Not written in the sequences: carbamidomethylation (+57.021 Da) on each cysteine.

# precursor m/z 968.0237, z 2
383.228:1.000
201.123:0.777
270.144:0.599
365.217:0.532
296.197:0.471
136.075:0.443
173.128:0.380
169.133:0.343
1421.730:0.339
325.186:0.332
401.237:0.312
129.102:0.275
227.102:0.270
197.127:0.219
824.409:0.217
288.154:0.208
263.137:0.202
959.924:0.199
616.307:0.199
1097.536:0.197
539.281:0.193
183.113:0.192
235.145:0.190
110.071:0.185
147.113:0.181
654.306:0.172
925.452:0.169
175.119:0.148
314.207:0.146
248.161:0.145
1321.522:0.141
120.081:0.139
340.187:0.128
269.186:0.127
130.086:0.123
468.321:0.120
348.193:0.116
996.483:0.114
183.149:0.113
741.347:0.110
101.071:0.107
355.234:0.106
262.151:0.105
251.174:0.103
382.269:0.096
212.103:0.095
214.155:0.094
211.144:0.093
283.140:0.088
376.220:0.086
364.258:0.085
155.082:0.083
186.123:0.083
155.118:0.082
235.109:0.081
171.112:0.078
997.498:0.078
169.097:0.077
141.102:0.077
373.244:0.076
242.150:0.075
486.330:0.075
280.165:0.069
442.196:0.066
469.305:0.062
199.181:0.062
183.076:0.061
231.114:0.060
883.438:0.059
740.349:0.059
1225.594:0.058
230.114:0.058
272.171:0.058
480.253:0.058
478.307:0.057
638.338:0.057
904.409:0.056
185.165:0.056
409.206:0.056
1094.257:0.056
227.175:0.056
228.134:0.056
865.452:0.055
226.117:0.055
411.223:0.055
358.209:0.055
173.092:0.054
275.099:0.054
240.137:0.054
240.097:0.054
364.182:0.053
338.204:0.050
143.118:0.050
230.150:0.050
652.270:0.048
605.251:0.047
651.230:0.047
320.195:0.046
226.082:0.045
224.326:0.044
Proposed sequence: ISLSLPVQTATGLDYQTK
How sure: 0.99
Mods: none | Elemental formula: C86H143N21O29 | Error: -1.7 ppm | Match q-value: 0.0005 | Neutral mass: 1934.033 Da
Annotated peaks: 147.113 y1 | 248.161 y2 | 376.220 y3 | 539.281 y4 | 654.306 y5 | 824.409 y7 | 925.452 y8 | 996.483 y9 | 1097.536 y10 | 1225.594 y11 | 1421.730 y13 | 201.123 b2 | 314.207 b3 | 401.237 b4 | 129.102 y1-H2O | 130.086 y1-NH3 | 230.150 y2-H2O | 358.209 y3-H2O | 183.113 b2-H2O | 296.197 b3-H2O | 383.228 b4-H2O | 173.128 a2 | 373.244 a4 | 143.118 GL-CO internal | 155.082 TA-H2O internal | 169.133 PV-CO internal | 171.112 GL internal | 173.092 TA internal | 183.149 LP-CO internal | 197.127 PV internal | 211.144 LP internal | 212.103 QT-H2O internal | 228.134 VQ internal | 230.114 QT internal | 270.144 SLS-H2O internal | 288.154 SLS internal | 325.186 PVQ internal | 101.071 Imm-Q | 136.075 Imm-Y

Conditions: Proteolysis: trypsin. The peptide ions were fragmented by HCD; the mass spectrometer was Q Exactive.